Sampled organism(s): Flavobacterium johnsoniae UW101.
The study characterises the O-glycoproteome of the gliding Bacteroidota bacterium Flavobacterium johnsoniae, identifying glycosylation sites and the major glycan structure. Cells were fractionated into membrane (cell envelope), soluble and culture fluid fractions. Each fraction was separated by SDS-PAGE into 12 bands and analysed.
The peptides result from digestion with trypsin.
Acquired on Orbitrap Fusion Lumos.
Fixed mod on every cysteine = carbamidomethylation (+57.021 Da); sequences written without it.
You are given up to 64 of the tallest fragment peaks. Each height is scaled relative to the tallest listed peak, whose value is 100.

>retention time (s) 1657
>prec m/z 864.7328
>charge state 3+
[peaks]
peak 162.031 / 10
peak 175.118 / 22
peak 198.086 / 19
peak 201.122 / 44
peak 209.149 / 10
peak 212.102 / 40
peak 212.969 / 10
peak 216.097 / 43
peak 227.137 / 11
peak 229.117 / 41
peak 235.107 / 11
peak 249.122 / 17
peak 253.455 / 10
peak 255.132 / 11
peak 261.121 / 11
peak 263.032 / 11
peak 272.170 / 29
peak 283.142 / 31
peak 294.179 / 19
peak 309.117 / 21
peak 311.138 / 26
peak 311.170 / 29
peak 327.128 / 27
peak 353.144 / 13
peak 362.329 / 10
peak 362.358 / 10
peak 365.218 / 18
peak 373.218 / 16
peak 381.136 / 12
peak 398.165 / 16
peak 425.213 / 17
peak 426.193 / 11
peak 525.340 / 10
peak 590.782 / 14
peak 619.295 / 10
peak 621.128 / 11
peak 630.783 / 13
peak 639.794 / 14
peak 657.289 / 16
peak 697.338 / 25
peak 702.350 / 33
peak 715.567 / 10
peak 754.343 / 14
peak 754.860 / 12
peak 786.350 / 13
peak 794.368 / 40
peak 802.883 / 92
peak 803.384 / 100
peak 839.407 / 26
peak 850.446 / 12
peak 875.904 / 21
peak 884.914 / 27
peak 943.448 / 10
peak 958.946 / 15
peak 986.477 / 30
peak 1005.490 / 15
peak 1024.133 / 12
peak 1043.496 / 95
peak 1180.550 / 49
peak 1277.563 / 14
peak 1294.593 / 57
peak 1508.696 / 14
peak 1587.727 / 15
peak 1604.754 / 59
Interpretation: VENTAYFYPNVNHGFHNNTTPR
Confidence: very high
Mods: none
Error: -6.8 ppm
Intensity explained: 70%
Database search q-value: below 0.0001
Protein: Carboxymethylenebutenolidase (Fjoh_4137, A5FCC4)
Protein's organism: Flavobacterium johnsoniae
Neutral mass: 2591.177 Da
Annotation: y1+ (175.118); internal NT-H2O (198.086); a2+ (201.122); internal PN (212.102); internal NT (216.097); b2+ (229.117); internal AY (235.107); internal YP (261.121); y2+ (272.170); internal YF-CO (283.142); internal YF (311.138); internal PNV (311.170); y3+ (373.218); internal PNVN (425.213); b4-H2O+ (426.193); y10++ (590.782); internal PNVNHG (619.295); y12++ (697.338); y6+ (702.350); y14-NH3++ (794.368); y14++ (802.883); y14++ isotope (803.384); y7+ (839.407); y15-NH3++ (875.904); y8+ (986.477); y9+ (1043.496); y10+ (1180.550); y11-NH3+ (1277.563); y11+ (1294.593); y14-NH3+ (1587.727); y14+ (1604.754)